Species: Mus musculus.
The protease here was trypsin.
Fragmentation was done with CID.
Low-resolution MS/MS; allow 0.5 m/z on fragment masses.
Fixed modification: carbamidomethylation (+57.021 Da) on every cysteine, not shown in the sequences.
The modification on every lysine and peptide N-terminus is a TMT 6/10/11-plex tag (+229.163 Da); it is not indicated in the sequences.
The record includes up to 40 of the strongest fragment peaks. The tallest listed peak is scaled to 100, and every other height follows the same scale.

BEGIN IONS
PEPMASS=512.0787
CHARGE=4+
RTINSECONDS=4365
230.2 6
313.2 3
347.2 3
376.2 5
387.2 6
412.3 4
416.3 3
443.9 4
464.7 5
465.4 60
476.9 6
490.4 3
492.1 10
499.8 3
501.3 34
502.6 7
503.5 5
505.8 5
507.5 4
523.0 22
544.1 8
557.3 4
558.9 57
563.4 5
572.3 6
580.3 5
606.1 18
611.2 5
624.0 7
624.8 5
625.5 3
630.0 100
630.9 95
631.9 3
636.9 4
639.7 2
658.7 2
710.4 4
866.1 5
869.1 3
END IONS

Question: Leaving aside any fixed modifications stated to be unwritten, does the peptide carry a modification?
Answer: No, none.

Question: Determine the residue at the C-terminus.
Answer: K (lysine).

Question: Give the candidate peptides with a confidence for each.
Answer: WKIDDKPVK, probability 99%

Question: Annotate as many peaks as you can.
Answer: {"376.2": "y1", "416.3": "b1", "465.4": "y4++", "492.1": "b6+++ or b4-H2O++", "501.3": "b4++", "523.0": "y5++", "544.1": "y8+++", "558.9": "b5++", "572.3": "y3", "580.3": "y6++", "636.9": "y7++"}

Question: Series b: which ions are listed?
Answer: b1, b4 and b5.

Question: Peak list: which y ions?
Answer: y1, y3, y4, y5, y6, y7 and y8.

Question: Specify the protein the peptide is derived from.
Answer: Signal peptidase complex subunit 2 (Spcs2, Q9CYN2), residues 39 to 47.